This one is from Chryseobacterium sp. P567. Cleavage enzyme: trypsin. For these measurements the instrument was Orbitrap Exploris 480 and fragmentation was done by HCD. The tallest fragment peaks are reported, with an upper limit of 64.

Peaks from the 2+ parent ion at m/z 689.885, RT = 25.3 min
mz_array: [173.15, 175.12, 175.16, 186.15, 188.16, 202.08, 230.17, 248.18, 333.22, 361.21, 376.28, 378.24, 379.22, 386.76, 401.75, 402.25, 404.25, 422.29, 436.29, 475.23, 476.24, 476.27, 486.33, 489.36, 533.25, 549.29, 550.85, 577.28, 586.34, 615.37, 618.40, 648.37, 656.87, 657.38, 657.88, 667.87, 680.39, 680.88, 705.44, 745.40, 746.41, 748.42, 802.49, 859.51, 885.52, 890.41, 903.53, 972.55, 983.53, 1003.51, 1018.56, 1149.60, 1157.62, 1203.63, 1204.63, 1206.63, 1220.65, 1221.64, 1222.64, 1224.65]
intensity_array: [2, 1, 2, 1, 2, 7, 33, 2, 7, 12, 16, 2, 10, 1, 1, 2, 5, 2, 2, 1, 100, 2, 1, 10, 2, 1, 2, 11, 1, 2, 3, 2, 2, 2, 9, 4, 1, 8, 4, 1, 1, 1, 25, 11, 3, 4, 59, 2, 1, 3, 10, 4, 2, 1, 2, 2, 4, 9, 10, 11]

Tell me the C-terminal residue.
Lysine, i.e. K.

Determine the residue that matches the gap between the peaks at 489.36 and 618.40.
Here the gap is 129.04, a match for glutamate (E) with its residue mass of 129.04.

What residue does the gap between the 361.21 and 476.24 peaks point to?
Gap of 115.03 observed, consistent with residue mass 115.03 for asparagine (N) with deamidation.

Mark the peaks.
376.28: y1, 489.36: y2, 618.40: y3, 705.44: y4, 802.49: y5, 401.75: y5++, 903.53: y6, 1018.56: y7, 361.21: b1, 476.24: b2, 577.28: b3, 890.41: b6, 885.52: y6-H2O, 333.22: a1, 549.29: a3, 680.88: parent-H2O++, 230.17: tag ion

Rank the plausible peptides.
[TMT6plex]-MN[Deamidated]TPSELK[TMT6plex]
Probability: 99%

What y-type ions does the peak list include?
y1, y2, y3, y4, y5, y6 and y7.

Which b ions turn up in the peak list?
b1, b2, b3 and b6.

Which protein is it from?
Glycine cleavage system H protein (gcvH, A0A1Z3W7W9, Chryseobacterium indologenes), residues 1 to 8 (not unique: other genes encoding it, 1).

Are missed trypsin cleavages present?
None were missed.